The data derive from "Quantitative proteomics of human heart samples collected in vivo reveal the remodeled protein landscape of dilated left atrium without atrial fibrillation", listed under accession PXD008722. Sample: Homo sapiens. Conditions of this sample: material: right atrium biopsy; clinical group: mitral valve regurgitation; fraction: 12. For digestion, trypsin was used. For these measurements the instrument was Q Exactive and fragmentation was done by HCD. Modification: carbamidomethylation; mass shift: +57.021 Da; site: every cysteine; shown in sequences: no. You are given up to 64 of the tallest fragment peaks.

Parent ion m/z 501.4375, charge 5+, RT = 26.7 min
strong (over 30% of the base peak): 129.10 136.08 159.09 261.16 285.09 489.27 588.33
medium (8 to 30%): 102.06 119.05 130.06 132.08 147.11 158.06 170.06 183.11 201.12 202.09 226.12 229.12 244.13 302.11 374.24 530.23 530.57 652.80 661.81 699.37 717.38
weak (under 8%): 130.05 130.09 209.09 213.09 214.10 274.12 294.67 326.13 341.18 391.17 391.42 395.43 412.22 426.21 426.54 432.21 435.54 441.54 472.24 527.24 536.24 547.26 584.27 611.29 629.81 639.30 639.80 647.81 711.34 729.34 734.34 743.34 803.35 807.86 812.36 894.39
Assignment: WDPDKAGDKPHM(+15.99)QTYEVDLNK - very likely
PTMs: oxidation on M12
Elemental formula: C109H163N29O37S
Error: +1.0 ppm
Explained intensity: 60%
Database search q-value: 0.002
Taxon: Homo sapiens
Residues the ladder does not order: W1-D2, P3-T14
Peak identities:
136.08 → imm(Y)
489.27 → y4
261.16 → y2
588.33 → y5
129.10 → y1-H2O
159.09 → imm(W)
717.38 → y6
374.24 → y3
102.06 → imm(E)
302.11 → b2
699.37 → y6-H2O
201.12 → internal EV-CO
244.13 → y2-NH3
147.11 → y1
229.12 → internal EV
341.18 → internal PDK
803.35 → b14-H2O++
584.27 → internal PDKAGD
812.36 → b14++
213.09 → internal DP
130.09 → y1-NH3
274.12 → a2
472.24 → y4-NH3
412.22 → internal PDKA
294.67 → y5++
432.21 → y7-NH3++